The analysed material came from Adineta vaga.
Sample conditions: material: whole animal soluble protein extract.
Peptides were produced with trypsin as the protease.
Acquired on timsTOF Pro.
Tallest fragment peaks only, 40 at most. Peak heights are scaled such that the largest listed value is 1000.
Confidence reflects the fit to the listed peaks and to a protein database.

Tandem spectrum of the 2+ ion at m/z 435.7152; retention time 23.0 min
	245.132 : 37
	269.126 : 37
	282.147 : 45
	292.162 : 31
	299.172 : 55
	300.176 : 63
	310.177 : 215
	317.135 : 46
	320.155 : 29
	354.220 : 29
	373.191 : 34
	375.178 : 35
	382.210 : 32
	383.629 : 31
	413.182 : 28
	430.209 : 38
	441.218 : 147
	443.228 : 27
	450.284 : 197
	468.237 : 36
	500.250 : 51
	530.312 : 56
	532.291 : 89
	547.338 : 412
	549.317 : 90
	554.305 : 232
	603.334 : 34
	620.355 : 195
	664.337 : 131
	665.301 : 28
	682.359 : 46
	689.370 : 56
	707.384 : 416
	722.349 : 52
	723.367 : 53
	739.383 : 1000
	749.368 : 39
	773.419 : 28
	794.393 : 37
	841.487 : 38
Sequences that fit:
1) MGQLMYK (firm, 98%)
PTMs: none
Chemical formula: C38H63N9O10S2
Theoretical neutral mass: 869.4139 Da
Precursor error: +2.2 ppm
Explained intensity: 44%
Bonds covered: 5 of 6
Stretches of unproven order: Y6-K7
Peak labels:
	245.132 : 37 = internal LM
	269.126 : 37 = unknown
	282.147 : 45 = unknown
	292.162 : 31 = unknown
	299.172 : 55 = internal GQL
	300.176 : 63 = unknown
	310.177 : 215 = y2
	317.135 : 46 = unknown
	320.155 : 29 = unknown
	354.220 : 29 = unknown
	373.191 : 34 = internal QLM
	375.178 : 35 = unknown
	382.210 : 32 = unknown
	383.629 : 31 = unknown
	413.182 : 28 = b4-NH3
	430.209 : 38 = b4
	441.218 : 147 = y3
	443.228 : 27 = unknown
	450.284 : 197 = unknown
	468.237 : 36 = unknown
	500.250 : 51 = unknown
	530.312 : 56 = unknown
	532.291 : 89 = unknown
	547.338 : 412 = unknown
	549.317 : 90 = unknown
	554.305 : 232 = y4
	603.334 : 34 = unknown
	620.355 : 195 = unknown
	664.337 : 131 = unknown
	665.301 : 28 = unknown
	682.359 : 46 = y5
	689.370 : 56 = unknown
	707.384 : 416 = unknown
	722.349 : 52 = y6-NH3
	723.367 : 53 = unknown
	739.383 : 1000 = y6
	749.368 : 39 = unknown
	773.419 : 28 = unknown
	794.393 : 37 = unknown
	841.487 : 38 = unknown